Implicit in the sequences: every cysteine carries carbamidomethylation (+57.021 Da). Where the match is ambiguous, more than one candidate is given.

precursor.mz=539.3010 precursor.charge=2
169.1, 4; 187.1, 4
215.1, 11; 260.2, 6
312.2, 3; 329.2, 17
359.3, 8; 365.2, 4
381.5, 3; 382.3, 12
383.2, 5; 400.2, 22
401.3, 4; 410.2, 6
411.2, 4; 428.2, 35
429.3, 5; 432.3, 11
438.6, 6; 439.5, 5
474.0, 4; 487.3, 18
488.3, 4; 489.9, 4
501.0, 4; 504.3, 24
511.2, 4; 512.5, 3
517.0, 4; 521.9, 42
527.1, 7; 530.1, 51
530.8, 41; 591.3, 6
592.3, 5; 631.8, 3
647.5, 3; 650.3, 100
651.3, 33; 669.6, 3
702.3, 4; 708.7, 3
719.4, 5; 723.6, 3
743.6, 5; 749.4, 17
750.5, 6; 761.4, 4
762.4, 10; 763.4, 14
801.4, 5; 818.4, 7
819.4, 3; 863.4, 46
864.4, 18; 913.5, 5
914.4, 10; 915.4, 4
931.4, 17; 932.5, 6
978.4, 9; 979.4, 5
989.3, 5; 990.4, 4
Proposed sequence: VDNVYQVLK (firm)
Molecular formula: C49H80N12O15 | Calculated monoisotopic mass: 1076.5866 Da | Share of listed intensity explained: 67% | Backbone bonds with an ion: 8 of 8 | Observed mass: 1076.587 Da
Ions assigned:
169.1, 4 "?"; 187.1, 4 "a2"
215.1, 11 "b2"; 260.2, 6 "y2"
312.2, 3 "b3-NH3"; 329.2, 17 "b3"
359.3, 8 "y3"; 365.2, 4 "?"
381.5, 3 "?"; 382.3, 12 "?"
383.2, 5 "?"; 400.2, 22 "a4"
401.3, 4 "?"; 410.2, 6 "b4-H2O"
411.2, 4 "?"; 428.2, 35 "b4"
429.3, 5 "b4 iso1"; 432.3, 11 "y7++"
438.6, 6 "?"; 439.5, 5 "?"
474.0, 4 "?"; 487.3, 18 "y4"
488.3, 4 "y4 iso1"; 489.9, 4 "?"
501.0, 4 "?"; 504.3, 24 "?"
511.2, 4 "?"; 512.5, 3 "?"
517.0, 4 "?"; 521.9, 42 "?"
527.1, 7 "?"; 530.1, 51 "prec-H2O++"
530.8, 41 "?"; 591.3, 6 "b5"
592.3, 5 "?"; 631.8, 3 "?"
647.5, 3 "?"; 650.3, 100 "y5"
651.3, 33 "y5 iso1"; 669.6, 3 "?"
702.3, 4 "b6-NH3"; 708.7, 3 "?"
719.4, 5 "b6"; 723.6, 3 "?"
743.6, 5 "?"; 749.4, 17 "y6"
750.5, 6 "y6 iso1"; 761.4, 4 "?"
762.4, 10 "?"; 763.4, 14 "?"
801.4, 5 "b7-NH3"; 818.4, 7 "b7"
819.4, 3 "b7 iso1"; 863.4, 46 "y7"
864.4, 18 "y7 iso1"; 913.5, 5 "b8-H2O"
914.4, 10 "b8-NH3"; 915.4, 4 "b8-NH3 iso1"
931.4, 17 "b8"; 932.5, 6 "b8 iso1"
978.4, 9 "y8"; 979.4, 5 "y8 iso1"
989.3, 5 "?"; 990.4, 4 "?"

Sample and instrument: The sample is from Magallana gigas. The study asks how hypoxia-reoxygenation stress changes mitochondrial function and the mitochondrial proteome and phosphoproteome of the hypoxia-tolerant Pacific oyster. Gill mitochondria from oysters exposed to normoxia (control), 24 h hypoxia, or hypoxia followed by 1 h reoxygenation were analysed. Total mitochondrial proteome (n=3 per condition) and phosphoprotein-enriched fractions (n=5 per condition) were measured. Recorded for this sample: material: gill mitochondria; extract: phosphoprotein-enriched mitochondrial proteins. Proteins were cut into peptides with trypsin. Fragment masses are of low resolution, good to about 0.5 m/z.